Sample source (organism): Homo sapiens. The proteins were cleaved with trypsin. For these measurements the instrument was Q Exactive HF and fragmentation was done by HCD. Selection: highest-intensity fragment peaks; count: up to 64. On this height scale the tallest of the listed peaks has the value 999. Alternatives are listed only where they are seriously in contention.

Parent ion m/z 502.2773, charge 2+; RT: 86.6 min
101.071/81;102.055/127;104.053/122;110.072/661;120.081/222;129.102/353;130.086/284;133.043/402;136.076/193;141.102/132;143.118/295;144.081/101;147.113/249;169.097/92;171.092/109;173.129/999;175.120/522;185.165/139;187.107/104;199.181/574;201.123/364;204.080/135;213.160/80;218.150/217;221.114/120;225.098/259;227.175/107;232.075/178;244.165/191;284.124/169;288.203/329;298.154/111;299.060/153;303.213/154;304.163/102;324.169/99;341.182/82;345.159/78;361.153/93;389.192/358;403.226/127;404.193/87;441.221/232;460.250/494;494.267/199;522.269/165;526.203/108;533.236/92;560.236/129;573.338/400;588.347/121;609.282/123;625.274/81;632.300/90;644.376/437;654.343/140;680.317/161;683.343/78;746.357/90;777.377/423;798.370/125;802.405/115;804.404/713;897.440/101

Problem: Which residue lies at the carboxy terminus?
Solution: Residue: lysine (K).

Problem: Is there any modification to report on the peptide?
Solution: No, none.

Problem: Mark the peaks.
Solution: 102.06 [E immonium] | 120.08 [F immonium] | 129.10 [y1-18] | 130.09 [y1-17] | 147.11 [y1] | 199.18 [a2] | 201.12 [y2-17] | 218.15 [y2] | 227.18 [b2] | 284.12 [internal-PAD] | 389.19 [y7^2] | 560.24 [internal-PADFE] | 609.28 [y5] | 777.38 [y7]

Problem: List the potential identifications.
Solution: IIPADFEAK (confidence 99%)
Probably mixed in: GISHVIVDEIHER, 3+, precursor 501.94. Ions: 175.12 [y1] | 304.16 [y2] | 441.22 [y3] | 683.34 [y5] | 798.37 [y6] | 897.44 [y7]